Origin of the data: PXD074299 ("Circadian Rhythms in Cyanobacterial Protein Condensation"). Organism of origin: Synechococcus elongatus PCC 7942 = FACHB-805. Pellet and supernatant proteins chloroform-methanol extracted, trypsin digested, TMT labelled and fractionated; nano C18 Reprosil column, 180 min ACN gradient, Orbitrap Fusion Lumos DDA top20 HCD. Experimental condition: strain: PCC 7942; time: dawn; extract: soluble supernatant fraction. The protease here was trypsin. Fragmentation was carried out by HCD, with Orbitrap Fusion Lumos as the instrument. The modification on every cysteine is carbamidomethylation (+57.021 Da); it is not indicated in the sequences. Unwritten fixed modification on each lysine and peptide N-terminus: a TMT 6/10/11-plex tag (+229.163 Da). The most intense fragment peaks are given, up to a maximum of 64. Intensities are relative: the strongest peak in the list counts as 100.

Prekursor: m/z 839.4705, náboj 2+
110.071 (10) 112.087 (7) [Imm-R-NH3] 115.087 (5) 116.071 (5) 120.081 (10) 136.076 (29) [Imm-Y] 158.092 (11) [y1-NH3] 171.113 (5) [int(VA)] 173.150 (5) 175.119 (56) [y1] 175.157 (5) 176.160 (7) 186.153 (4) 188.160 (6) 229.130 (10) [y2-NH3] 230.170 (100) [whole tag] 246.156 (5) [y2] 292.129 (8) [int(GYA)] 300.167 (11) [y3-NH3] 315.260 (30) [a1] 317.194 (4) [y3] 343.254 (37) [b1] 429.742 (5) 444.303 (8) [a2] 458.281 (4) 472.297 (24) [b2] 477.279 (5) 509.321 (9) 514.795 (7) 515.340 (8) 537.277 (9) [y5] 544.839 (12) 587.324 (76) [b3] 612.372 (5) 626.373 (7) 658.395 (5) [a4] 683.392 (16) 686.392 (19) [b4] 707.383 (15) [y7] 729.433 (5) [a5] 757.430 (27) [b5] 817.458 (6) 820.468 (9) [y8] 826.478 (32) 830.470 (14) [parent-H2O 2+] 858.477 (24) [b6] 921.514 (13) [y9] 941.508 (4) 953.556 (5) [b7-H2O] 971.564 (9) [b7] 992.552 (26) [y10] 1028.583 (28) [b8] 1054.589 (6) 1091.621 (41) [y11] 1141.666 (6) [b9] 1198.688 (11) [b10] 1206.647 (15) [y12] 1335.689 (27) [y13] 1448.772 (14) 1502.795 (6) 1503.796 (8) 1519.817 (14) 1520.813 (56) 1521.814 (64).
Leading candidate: LEDVATIGIGYAAR
Probability: 99%
Elemental formula: C72[13C]4H125N18[15N]O23; Precursor error: -2.1 ppm; Cleavages seen: 13 of 13; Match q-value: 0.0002; Source protein: DUF1995 domain-containing protein (Synpcc7942_1930, Q31LV9); Residues: 132-145; Species: Synechococcus elongatus; Neutral mass: 1676.926 Da; Residues the ladder does not order: none